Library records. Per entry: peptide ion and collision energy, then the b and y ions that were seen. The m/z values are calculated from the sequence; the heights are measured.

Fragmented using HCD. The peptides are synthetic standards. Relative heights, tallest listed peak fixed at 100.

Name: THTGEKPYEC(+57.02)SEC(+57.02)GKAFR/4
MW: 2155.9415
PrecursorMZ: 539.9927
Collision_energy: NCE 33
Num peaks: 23
175.12 28 y(1)
239.11 100 b(2)
261.16 7 y(4)++
322.19 9 y(2)
340.16 13 b(3)
369.69 27 y(6)++
393.22 44 y(3)
477.73 10 y(8)++
501.88 21 y(12)+++
521.32 9 y(4)
522.24 13 b(9)++
544.58 16 y(13)+++
557.74 25 y(9)++
578.34 33 y(5)
606.60 11 y(15)+++
622.26 24 y(10)++
640.29 64 y(16)+++
703.79 18 y(11)++
738.37 38 y(6)
752.32 89 y(12)++
816.37 10 y(13)++
867.41 11 y(7)
954.45 20 y(8)

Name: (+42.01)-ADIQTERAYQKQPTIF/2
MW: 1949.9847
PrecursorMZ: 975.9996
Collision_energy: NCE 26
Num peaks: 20
279.17 13 y(2)
342.17 9 b(3)
477.27 100 y(4)
571.27 3 b(5)
605.33 15 y(5)
626.35 4 y(10)++
673.84 4 b(11)++
733.42 6 y(6)
737.87 30 b(12)++
786.39 7 b(13)++
836.92 14 b(14)++
856.42 5 b(7)
861.48 4 y(7)
861.96 27 y(14)++
893.46 55 b(15)++
927.45 7 b(8)
1090.52 15 b(9)
1218.57 25 b(10)
1346.67 26 b(11)
1474.73 58 b(12)

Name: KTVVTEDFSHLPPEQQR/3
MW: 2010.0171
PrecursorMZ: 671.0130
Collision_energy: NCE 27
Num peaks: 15
175.12 8 y(1)
230.15 3 b(2)
377.70 42 y(6)++
572.79 42 b(10)++
629.33 21 b(11)++
657.33 13 y(5)
754.38 100 y(6)
773.40 3 b(7)
792.38 11 y(13)++
841.91 11 y(14)++
867.47 11 y(7)
891.44 11 y(15)++
941.97 16 y(16)++
1007.50 11 b(9)
1257.65 5 b(11)